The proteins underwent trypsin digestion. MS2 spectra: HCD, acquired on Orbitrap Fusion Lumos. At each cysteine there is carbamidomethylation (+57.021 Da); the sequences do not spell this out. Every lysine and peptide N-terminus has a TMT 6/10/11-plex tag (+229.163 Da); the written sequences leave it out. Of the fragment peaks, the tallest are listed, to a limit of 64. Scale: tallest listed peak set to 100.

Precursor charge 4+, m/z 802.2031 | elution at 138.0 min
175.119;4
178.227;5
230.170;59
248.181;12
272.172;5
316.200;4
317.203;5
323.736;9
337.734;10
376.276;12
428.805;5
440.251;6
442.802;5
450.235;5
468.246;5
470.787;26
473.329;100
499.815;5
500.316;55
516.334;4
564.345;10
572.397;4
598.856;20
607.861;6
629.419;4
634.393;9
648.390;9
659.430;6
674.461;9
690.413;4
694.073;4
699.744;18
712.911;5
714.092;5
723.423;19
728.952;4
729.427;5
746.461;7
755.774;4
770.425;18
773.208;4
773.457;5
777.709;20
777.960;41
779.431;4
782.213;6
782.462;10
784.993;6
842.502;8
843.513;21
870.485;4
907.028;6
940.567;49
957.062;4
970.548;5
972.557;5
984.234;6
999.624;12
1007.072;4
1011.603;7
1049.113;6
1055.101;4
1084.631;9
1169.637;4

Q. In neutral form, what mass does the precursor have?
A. Evaluating 4 × (m/z − 1.00728) gives 3204.783 Da.

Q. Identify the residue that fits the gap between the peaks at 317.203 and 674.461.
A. Observed difference: 357.258. Matching residue: lysine (K) with a TMT 6/10/11-plex tag. Residue mass: 357.258.

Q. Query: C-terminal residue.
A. Lysine, symbol K.

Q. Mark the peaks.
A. 473.329 [y2]; 230.170 [intact tag]; 500.316 [b5(2+)]; 940.567 [y7]; 777.960 [precursor-H3PO4(4+) isotope]; 470.787 [y7(2+)]; 843.513 [y6]; 598.856 [b7-H3PO4(2+)]; 777.709 [precursor-H3PO4(4+)]; 770.425 [b10-H3PO4(2+)]; 376.276 [y1]; 999.624 [b5]; 564.345 [b6(2+)]; 337.734 [b2(2+)]; 1084.631 [b14-H3PO4(2+)]; 674.461 [b2]; 648.390 [b8-H3PO4(2+)]; 842.502 [y12(2+)]; 746.461 [y5]; 1011.603 [y8]; 659.430 [y4]; 1049.113 [b13-H3PO4(2+)]; 784.993 [y11(2+)]; 907.028 [y13(2+)]; 317.203 [b1]; 442.802 [b4(2+)]; 468.246 [PPSSV internal]; 712.911 [b9-H3PO4(2+)]; 572.397 [y3]; 1055.101 [y16-H3PO4(2+)]; 516.334 [SKA internal]; 629.419 [LSKA internal]; 870.485 [b12-H3PO4(2+)]

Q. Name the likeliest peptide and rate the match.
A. SKPLDQS[Phospho]VEDLSKAPPSSVPK, 0.99

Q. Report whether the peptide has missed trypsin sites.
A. n = 1; after K13.

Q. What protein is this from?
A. Formin-like protein 1 (Fmnl1, Q9JL26), residues 178 to 198.

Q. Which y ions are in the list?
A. y1, y2, y3, y4, y5, y6, y7, y8, y11, y12 and y13.